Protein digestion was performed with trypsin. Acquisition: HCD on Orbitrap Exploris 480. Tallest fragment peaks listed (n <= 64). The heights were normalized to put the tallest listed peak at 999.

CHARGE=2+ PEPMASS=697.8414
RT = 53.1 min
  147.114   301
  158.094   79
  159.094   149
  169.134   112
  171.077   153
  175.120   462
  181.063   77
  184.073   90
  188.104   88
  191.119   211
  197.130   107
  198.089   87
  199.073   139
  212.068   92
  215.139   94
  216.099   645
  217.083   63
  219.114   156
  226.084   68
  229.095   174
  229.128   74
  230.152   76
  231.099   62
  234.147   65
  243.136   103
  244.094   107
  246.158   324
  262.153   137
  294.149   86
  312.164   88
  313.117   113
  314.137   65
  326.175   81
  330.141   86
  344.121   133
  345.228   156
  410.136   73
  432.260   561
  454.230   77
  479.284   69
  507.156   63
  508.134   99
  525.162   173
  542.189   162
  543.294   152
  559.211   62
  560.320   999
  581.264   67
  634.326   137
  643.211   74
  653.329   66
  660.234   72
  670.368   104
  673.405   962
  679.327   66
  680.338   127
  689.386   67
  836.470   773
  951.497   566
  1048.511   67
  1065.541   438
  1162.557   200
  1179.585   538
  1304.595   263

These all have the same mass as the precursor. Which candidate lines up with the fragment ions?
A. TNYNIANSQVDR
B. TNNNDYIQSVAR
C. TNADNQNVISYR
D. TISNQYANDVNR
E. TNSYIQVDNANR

B fits best. The b and y ion matches total 3 for A, 13 for B, 3 for C, 2 for D and 3 for E.

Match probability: 99%
Marked peaks: 158.094 (y1-NH3), 175.120 (y1), 188.104 (a2), 198.089 (b2-H2O), 199.073 (b2-NH3), 216.099 (b2), 229.095 (NN internal), 229.128 (y2-NH3), 246.158 (y2), 313.117 (b3-NH3), 330.141 (b3), 344.121 (NND internal), 345.228 (y3), 432.260 (y4), 542.189 (b5-NH3), 543.294 (y5-NH3), 559.211 (b5), 560.320 (y5), 673.405 (y6), 836.470 (y7), 951.497 (y8), 1048.511 (y9-NH3), 1065.541 (y9), 1162.557 (y10-NH3), 1179.585 (y10)